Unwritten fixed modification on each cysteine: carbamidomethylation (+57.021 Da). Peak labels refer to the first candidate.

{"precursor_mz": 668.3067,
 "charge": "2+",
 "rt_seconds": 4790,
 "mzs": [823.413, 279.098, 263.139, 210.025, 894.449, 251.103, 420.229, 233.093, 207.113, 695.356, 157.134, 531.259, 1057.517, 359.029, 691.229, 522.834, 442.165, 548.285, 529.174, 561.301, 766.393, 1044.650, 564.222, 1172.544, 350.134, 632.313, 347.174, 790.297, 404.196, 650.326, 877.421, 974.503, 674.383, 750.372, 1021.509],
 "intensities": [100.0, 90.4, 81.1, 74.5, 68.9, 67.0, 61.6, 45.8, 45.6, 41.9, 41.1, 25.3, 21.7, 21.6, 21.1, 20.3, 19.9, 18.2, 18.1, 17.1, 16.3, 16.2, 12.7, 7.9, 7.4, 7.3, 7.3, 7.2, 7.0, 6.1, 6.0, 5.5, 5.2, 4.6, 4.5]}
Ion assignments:
a(2): 251.103
b(2): 279.098
internal AFQ: 347.174
internal DYA: 350.134
internal GAFQ: 404.196
y(3): 420.229
b(3): 442.165
y(4)-NH3: 531.259
y(4): 548.285
y(5): 695.356
y(6): 766.393
y(7): 823.413
y(8)-NH3: 877.421
y(8): 894.449
y(9): 1057.517
y(10): 1172.544
Call: YDYAGAFQCLK (firm)
Mods: only the fixed ones
Share of listed intensity explained: 55%
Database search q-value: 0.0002
Precursor neutral mass: 1334.599 Da
Peptide ends: one end was not made by the enzyme
Order taken from the database: C9-K11

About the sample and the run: The sample was sourced from Salmo salar. Sample details: material: blood plasma. Enzyme used for proteolysis: trypsin. MS/MS acquired on Q Exactive.